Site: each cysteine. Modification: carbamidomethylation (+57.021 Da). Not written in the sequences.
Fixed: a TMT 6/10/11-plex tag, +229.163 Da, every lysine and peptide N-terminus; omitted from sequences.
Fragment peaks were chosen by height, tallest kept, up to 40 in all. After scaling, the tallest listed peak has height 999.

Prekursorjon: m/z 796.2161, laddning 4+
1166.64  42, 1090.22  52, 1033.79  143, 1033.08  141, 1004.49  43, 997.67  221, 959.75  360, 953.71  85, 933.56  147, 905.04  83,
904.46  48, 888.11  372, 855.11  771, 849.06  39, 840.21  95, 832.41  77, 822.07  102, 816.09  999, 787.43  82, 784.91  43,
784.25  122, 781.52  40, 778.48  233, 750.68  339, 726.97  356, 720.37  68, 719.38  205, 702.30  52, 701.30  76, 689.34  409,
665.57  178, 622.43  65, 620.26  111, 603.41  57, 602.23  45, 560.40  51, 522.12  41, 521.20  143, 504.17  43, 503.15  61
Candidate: AGKPLLIIAEDVEGEALATLVVNTMR
Probability correct: 90%
PTMs: only the fixed ones
Formula: C136[13C]8H247N33[15N]2O42S
Precursor error: +4.9 ppm
Backbone bonds with an ion: 11 of 25
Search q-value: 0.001
Organism: Escherichia coli
Observed mass: 3180.835 Da
Residues whose order the peaks leave open: A1-I8, A9-V12, G14-E15, N23-R26
Peak annotations:
1166.64  42 "b_19-H2O²⁺", 1090.22  52 "unknown", 1033.79  143 "unknown", 1033.08  141 "b_16²⁺", 1004.49  43 "y_9", 997.67  221 "b_15²⁺", 959.75  360 "y_18²⁺", 953.71  85 "unknown", 933.56  147 "y_8", 905.04  83 "b_13²⁺",
904.46  48 "unknown", 888.11  372 "unknown", 855.11  771 "unknown", 849.06  39 "unknown", 840.21  95 "b_12²⁺", 832.41  77 "y_7", 822.07  102 "unknown", 816.09  999 "unknown", 787.43  82 "unknown", 784.91  43 "unknown",
784.25  122 "unknown", 781.52  40 "unknown", 778.48  233 "unknown", 750.68  339 "unknown", 726.97  356 "unknown", 720.37  68 "y_6 13C", 719.38  205 "y_6", 702.30  52 "unknown", 701.30  76 "y_6-H2O", 689.34  409 "unknown",
665.57  178 "unknown", 622.43  65 "unknown", 620.26  111 "y_5", 603.41  57 "unknown", 602.23  45 "y_5-H2O", 560.40  51 "unknown", 522.12  41 "y_4 13C", 521.20  143 "y_4", 504.17  43 "unknown", 503.15  61 "unknown"

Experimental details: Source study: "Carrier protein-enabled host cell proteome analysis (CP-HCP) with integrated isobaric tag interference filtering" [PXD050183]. The specimen is from Escherichia coli. The sample: strain: DH5-alpha; material: cell lysate digest; medium: LB broth. Protease: trypsin. The mass spectrometer used was Orbitrap Fusion, with CID as the fragmentation method. Expect fragment mass errors of up to 0.5 m/z.